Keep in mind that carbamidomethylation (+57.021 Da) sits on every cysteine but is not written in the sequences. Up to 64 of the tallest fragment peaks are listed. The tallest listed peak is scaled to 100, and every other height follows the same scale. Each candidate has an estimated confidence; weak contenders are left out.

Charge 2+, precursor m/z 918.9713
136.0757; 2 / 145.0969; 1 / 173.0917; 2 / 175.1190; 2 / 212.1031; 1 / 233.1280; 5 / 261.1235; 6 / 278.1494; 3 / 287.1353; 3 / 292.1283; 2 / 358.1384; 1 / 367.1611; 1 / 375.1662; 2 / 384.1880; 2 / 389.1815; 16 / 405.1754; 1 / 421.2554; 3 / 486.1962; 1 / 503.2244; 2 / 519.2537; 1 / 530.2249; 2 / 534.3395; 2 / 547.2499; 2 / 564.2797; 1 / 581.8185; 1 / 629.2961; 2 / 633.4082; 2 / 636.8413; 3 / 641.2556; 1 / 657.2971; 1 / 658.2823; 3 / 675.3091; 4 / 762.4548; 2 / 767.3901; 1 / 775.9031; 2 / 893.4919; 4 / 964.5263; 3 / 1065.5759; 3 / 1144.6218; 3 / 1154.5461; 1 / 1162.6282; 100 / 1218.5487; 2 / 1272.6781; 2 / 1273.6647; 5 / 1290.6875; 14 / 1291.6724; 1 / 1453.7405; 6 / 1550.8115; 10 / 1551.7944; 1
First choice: TANPYQPTAMEVIFVR
Confidence: near certain
Modifications: none; Error: +2.2 ppm; Explained intensity: 94%; Source protein: Ankyrin repeat protein (SMACR_01231, A0A8S8ZIC5); Position in protein: 35-50; Taxon: Sordaria macrospora
Labelled peaks: 175.1190 = y1 | 421.2554 = y3 | 534.3395 = y4 | 633.4082 = y5 | 762.4548 = y6 | 893.4919 = y7 | 964.5263 = y8 | 1065.5759 = y9 | 1162.6282 = y10 | 581.8185 = y10++ | 1290.6875 = y11 | 1453.7405 = y12 | 1550.8115 = y13 | 775.9031 = y13++ | 173.0917 = b2 | 287.1353 = b3 | 384.1880 = b4 | 547.2499 = b5 | 675.3091 = b6 | 1144.6218 = y10-H2O | 1272.6781 = y11-H2O | 1273.6647 = y11-NH3 | 636.8413 = y11-H2O++ | 767.3901 = y13-NH3++ | 367.1611 = b4-NH3 | 530.2249 = b5-NH3 | 657.2971 = b6-H2O | 658.2823 = b6-NH3 | 145.0969 = a2 | 519.2537 = a5 | 212.1031 = int. NP | 233.1280 = int. PY-CO | 261.1235 = int. PY | 292.1283 = int. YQ | 375.1662 = int. NPY | 389.1815 = int. PYQ | 503.2244 = int. NPYQ | 629.2961 = int. PTAMEV | 136.0757 = imm. Y

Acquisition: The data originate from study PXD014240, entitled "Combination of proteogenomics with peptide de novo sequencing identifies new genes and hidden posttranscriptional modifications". The sample analysed here came from Sordaria macrospora. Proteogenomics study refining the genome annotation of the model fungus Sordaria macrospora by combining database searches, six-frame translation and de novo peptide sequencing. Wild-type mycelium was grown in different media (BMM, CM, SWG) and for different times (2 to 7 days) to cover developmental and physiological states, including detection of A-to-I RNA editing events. The sample: strain: R19027 (wild type); genotype: wild type; genome: PRJNA391581; material: mycelium; time: 7 days; medium: BMM liquid medium; method: trypsin digestion, pH 8. Proteolysis was carried out with trypsin.